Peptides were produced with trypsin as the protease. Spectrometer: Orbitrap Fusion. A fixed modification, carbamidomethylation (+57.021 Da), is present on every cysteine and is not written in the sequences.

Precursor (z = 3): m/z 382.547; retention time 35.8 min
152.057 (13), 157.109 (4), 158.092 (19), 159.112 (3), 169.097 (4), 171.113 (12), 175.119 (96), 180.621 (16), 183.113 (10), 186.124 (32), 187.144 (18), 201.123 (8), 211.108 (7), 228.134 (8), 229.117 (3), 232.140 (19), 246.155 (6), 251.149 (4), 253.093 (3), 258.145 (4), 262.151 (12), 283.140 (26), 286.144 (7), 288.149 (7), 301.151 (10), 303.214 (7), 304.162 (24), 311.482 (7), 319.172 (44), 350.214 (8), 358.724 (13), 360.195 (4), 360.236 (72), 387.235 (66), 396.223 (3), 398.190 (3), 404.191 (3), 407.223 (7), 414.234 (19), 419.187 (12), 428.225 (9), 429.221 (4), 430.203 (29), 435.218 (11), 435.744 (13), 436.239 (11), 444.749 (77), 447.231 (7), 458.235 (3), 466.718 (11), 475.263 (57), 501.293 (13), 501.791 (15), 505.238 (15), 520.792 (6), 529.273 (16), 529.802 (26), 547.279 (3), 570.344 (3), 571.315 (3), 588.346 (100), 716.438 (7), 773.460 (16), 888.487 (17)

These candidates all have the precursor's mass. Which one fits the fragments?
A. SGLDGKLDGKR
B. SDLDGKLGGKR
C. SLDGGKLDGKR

SGLDGKLDGKR (A). b and y ions with a match: 15 for A, 5 for B and 12 for C.

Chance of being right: 99%
Fragment assignments: 175.119 y1, 303.214 y2, 360.236 y3, 180.621 y3++, 475.263 y4, 588.346 y5, 716.438 y6, 358.724 y6++, 773.460 y7, 387.235 y7++, 888.487 y8, 444.749 y8++, 501.293 y9++, 529.802 y10++, 258.145 b3, 157.109 y1-H2O, 158.092 y1-NH3, 458.235 y4-NH3, 571.315 y5-NH3, 350.214 y6-NH3++, 435.744 y8-H2O++, 436.239 y8-NH3++, 520.792 y10-H2O++, 171.113 GL internal, 186.124 GK internal, 201.123 LD-CO internal, 229.117 LD internal, 301.151 DGK internal, 414.234 LDGK internal, 501.791 y9++ 13C